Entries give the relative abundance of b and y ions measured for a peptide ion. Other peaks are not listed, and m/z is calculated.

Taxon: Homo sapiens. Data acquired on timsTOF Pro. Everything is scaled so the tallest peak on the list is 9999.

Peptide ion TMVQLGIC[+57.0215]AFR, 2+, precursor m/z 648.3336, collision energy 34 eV
233.0954|4506 = b2, 322.1874|2301 = y2, 332.1638|3755 = b3, 460.2224|1783 = b4, 553.2551|892 = y4, 573.3065|3850 = b5,
630.3279|3850 = b6, 666.3392|516 = y5, 723.3607|9999 = y6, 836.4447|3144 = y7, 964.5033|4272 = y8, 974.4798|4130 = b9,
1063.5717|5258 = y9

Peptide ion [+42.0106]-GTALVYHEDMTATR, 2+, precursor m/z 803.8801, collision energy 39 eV
272.1241|9999 = b3, 347.2037|7929 = y3, 385.2082|8793 = b4, 484.2766|6293 = b5, 579.2919|6293 = y5, 694.3188|4741 = y6,
784.3988|5776 = b7, 823.3615|2585 = y7, 960.4203|1120 = y8, 1028.4684|4223 = b9, 1123.4836|3188 = y9, 1222.5521|1723 = y10,
1335.6361|2844 = y11

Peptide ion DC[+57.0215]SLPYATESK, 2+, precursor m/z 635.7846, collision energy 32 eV
276.0649|4575 = b2, 363.0969|4736 = b3, 363.1874|2873 = y3, 464.2351|3806 = y4, 535.2722|364 = y5, 573.2337|2956 = b5,
698.3356|2671 = y6, 795.3883|9999 = y7, 908.4724|7489 = y8, 995.5044|6840 = y9

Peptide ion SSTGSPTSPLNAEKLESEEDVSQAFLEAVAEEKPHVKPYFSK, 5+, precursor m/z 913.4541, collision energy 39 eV
420.1725|4851 = b5, 503.2794|9999 = y8(2+), 517.2253|4504 = b6, 544.2766|4951 = y4, 744.8959|2129 = y12(2+), 769.4243|1534 = y6,
865.4672|4108 = y15(2+), 915.4418|2524 = b10, 1030.4688|3318 = b20(2+), 1060.0648|1188 = y18(2+), 1095.5834|4851 = y19(2+), 1102.6044|1435 = y9,
1187.5482|7572 = b23(2+), 1203.1287|5493 = y21(2+), 1482.7349|1782 = y26(2+)

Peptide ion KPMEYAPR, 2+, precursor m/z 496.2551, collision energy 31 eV
343.2088|5092 = y3, 486.2381|3349 = b4, 506.2722|7431 = y4, 635.3148|3210 = y5, 720.3385|3852 = b6, 766.3552|7753 = y6,
817.3913|5185 = b7, 863.4080|9999 = y7

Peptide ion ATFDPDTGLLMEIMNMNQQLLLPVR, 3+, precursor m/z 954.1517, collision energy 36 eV
371.2401|9999 = y3, 435.1874|2031 = b4, 483.8084|3640 = y8(2+), 484.3242|9730 = y4, 532.2402|1763 = b5, 597.4083|3640 = y5,
663.3715|5170 = y11(2+), 710.4923|1571 = y6, 728.8918|3794 = y12(2+), 748.3148|3142 = b7, 805.3363|996 = b8, 838.5509|2107 = y7,
918.4203|2719 = b9, 1031.5044|3257 = b10, 1080.6525|1379 = y9, 1162.5449|3027 = b11, 1211.6929|1763 = y10, 1291.5875|2912 = b12,
1325.7358|843 = y11, 1404.6715|1723 = b13, 1569.8604|2605 = y13

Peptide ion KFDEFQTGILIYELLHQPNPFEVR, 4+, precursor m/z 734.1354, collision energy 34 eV
391.1976|8866 = b3, 477.2218|9042 = b8(2+), 520.2402|6523 = b4, 550.2984|782 = y4, 667.3086|6000 = b5, 739.8912|3913 = y12(2+),
761.3940|5390 = y6, 795.3672|9999 = b6, 821.4229|9389 = y13(2+), 858.4468|8173 = y7, 877.9648|7651 = y14(2+), 896.4149|6259 = b7,
953.4363|6957 = b8, 974.5144|8432 = b16(2+), 986.5054|2261 = y8, 1038.5437|6694 = b17(2+), 1066.5204|7563 = b9, 1123.5643|2435 = y9,
1236.6484|4782 = y10, 1349.7324|4087 = y11

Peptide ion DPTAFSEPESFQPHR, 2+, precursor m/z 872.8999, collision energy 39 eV
314.1347|5659 = b3, 385.1718|9999 = b4, 409.2306|6415 = y3, 532.2402|6982 = b5, 748.3148|4716 = b7, 771.3896|8017 = y6,
845.3676|8681 = b8, 997.4850|8866 = y8, 1213.5596|6039 = y10, 1360.6281|3679 = y11

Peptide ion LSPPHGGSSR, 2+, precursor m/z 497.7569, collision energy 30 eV
349.1830|6357 = y3, 589.3093|6542 = b6, 646.3307|7289 = b7, 697.3376|9999 = y7, 881.4224|3552 = y9